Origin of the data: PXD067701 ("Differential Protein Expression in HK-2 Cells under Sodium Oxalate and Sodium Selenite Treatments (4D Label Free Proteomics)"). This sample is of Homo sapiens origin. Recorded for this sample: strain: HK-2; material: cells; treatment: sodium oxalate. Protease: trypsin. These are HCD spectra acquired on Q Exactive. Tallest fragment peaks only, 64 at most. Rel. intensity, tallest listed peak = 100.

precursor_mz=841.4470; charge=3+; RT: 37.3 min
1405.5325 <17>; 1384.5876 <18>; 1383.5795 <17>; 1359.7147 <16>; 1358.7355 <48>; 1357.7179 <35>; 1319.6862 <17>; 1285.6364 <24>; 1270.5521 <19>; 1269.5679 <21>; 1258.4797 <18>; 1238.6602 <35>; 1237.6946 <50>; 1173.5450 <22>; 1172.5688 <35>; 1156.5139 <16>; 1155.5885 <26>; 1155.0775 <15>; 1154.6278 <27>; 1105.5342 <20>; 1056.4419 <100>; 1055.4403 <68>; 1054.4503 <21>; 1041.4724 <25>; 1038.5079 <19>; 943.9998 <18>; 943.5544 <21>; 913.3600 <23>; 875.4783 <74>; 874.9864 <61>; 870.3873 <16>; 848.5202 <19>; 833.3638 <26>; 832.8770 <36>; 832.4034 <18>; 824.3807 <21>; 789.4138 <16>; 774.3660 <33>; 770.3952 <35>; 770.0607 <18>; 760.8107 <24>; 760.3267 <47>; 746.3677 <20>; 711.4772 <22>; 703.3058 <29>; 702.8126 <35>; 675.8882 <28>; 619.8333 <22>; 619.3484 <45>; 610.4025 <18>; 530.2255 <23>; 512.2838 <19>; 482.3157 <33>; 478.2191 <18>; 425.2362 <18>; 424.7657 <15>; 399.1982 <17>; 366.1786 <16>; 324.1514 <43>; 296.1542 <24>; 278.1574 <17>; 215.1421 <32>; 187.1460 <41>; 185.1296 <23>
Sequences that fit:
1. TIVC(cam)YHPSVDIPYEHTKPIPR, probability 90%
Theoretical neutral mass: 2521.2788 Da; Cleavages seen: 7 of 20; Protein's organism: Homo sapiens
Peak labels:
mz,ion
482.3157,y4
610.4025,y5
848.5202,y7
424.7657,y7++
1237.6946,y10
619.3484,y10++
675.8882,y11++
874.9864,y15++
215.1421,b2
774.3660,b6
1172.5688,b10
1285.6364,b11
187.1460,a2